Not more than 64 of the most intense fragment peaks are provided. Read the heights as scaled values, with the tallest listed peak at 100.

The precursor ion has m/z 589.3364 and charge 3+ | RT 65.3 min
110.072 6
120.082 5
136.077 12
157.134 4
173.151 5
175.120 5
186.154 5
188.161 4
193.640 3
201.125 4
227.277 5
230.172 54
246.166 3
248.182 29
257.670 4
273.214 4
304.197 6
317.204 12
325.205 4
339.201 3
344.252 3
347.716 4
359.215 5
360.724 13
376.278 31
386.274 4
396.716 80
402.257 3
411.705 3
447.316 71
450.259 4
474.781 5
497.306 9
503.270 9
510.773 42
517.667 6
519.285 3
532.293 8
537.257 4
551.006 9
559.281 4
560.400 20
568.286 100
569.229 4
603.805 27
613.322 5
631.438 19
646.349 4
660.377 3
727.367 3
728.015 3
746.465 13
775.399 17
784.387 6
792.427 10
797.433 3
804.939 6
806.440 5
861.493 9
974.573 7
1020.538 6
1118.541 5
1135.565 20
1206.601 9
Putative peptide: (tmt)-RQYDIDDAIAK(tmt), high, 99%
Chemical formula: C72[13C]8H130N18[15N]2O24 | Calculated monoisotopic mass: 1764.9776 Da | Precursor mass error: +5.5 ppm | Intensity explained: 73% | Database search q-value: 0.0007 | Taxon: Homo sapiens | Order not shown by the fragments: none
Identified fragments:
110.072 6 ?
120.082 5 ?
136.077 12 Y immonium
157.134 4 ?
173.151 5 ?
175.120 5 ?
186.154 5 ?
188.161 4 ?
193.640 3 b1^2
201.125 4 ?
227.277 5 ?
230.172 54 cleaved tag
246.166 3 ?
248.182 29 ?
257.670 4 b2^2
273.214 4 ?
304.197 6 ?
317.204 12 ?
325.205 4 ?
339.201 3 b3^2
344.252 3 ?
347.716 4 ?
359.215 5 ?
360.724 13 ?
376.278 31 y1
386.274 4 b1
396.716 80 b4^2
402.257 3 ?
411.705 3 ?
447.316 71 y2
450.259 4 ?
474.781 5 ?
497.306 9 b2-17
503.270 9 ?
510.773 42 b6^2
517.667 6 ?
519.285 3 ?
532.293 8 ?
537.257 4 ?
551.006 9 ?
559.281 4 b7-18^2
560.400 20 y3
568.286 100 b7^2
569.229 4 ?
603.805 27 b8^2
613.322 5 ?
631.438 19 y4
646.349 4 ?
660.377 3 b3-17
727.367 3 ?
728.015 3 ?
746.465 13 y5
775.399 17 b4-17
784.387 6 ?
792.427 10 b4
797.433 3 ?
804.939 6 ?
806.440 5 ?
861.493 9 y6
974.573 7 y7
1020.538 6 b6
1118.541 5 b7-17
1135.565 20 b7
1206.601 9 b8

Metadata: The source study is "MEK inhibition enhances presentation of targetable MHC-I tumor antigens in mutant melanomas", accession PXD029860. Species sampled: Homo sapiens. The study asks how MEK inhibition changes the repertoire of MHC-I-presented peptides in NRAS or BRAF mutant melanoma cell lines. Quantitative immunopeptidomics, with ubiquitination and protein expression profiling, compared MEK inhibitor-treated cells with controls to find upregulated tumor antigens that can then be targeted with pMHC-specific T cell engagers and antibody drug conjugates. Digested with trypsin. Spectra were recorded on Orbitrap Exploris 480 using HCD fragmentation.